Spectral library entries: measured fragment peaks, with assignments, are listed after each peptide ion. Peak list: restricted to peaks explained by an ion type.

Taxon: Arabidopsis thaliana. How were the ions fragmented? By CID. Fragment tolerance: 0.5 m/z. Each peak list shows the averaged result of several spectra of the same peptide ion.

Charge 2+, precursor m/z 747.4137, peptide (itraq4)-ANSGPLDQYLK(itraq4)
291.3	20	y1
404.4	12	y2
474.3	8	b4
567.4	8	y3
677.5	13	y4-H2O
678.5	24	y4-NH3
679.5	9	y4-NH3 isotope
684.5	13	b6
695.5	35	y4
696.5	10	y4 isotope
738.7	100	precursor-H2O(2+)
799.5	48	b7
800.5	16	b7 isotope
810.5	16	y5
927.6	11	b8
1020.6	30	y7
1021.7	13	y7 isotope
1077.7	23	y8
1078.7	9	y8 isotope
1090.5	9	b9
1164.6	14	y9
1203.7	11	b10
1204.6	9	b10 isotope
1278.7	8	y10
Conf.: 99%

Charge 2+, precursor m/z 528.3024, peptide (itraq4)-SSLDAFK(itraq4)
232.2	5	b1
291.3	16	y1
432.3	12	b3
438.3	14	y2
509.4	100	y3
510.4	38	y3 isotope
547.3	89	b4
548.3	18	b4 isotope
607.3	5	y4-NH3
624.4	26	y4
625.4	6	y4 isotope
737.5	10	y5
765.5	8	b6
824.5	23	y6
825.5	9	y6 isotope
Conf.: 99%

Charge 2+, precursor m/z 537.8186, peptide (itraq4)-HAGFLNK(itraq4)
291.3	20	y1
405.4	20	y2
518.4	30	y3
528.6	100	precursor-H2O(2+)
557.3	19	b4
670.5	17	b5
722.5	53	y5
723.5	23	y5 isotope
793.5	97	y6
794.5	31	y6 isotope
Conf.: 98%